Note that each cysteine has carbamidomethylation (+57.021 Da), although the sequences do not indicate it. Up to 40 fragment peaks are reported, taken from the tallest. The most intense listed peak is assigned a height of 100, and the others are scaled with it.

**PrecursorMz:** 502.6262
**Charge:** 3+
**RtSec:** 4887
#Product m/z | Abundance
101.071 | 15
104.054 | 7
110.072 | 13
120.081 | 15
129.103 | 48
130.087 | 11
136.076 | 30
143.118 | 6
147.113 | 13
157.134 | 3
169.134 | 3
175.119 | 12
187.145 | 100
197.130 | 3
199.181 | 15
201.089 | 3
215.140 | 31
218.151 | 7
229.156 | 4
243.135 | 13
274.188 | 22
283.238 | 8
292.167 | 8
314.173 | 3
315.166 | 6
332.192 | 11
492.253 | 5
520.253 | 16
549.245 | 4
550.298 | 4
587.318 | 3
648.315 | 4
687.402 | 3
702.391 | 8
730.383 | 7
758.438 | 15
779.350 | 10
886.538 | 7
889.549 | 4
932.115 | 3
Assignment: TIELYKAEILNAK (0.99)
Modifications: none; Monoisotopic mass: 1504.8501 Da; Matched intensity: 62%; Protein match: Phosphoglycerate kinase (pgk, A0AA87NM70); Observed mass: 1504.857 Da; Stretches of unproven order: T1-I2, E3-Y5, E8-L10
Fragment annotation:
m/z 187.15: a2
m/z 129.10: y1-H2O
m/z 215.14: b2
m/z 136.08: immonium Y
m/z 758.44: y7
m/z 243.14: int IE
m/z 147.11: y1
m/z 332.19: y3
m/z 130.09: y1-NH3
m/z 292.17: int YK
m/z 886.54: y8
m/z 218.15: y2
m/z 315.17: y3-NH3
m/z 687.40: y6
m/z 314.17: int AEI
m/z 197.13: b2-H2O
m/z 201.09: int AE
Probable co-eluting peptide: RDFTPIMVCDVR, 3+, precursor 503.59. Ions: y1 175.12, y2 274.19, b4 520.25, y4 549.25, y5 648.32, y6 779.35

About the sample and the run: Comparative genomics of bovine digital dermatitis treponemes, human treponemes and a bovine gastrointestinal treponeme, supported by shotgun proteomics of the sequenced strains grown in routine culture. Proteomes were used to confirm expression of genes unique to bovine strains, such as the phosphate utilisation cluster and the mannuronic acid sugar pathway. Sample details: organism: Treponema sp. T19; material: cell pellet. Cleavage enzyme: trypsin. Data were collected on Q Exactive.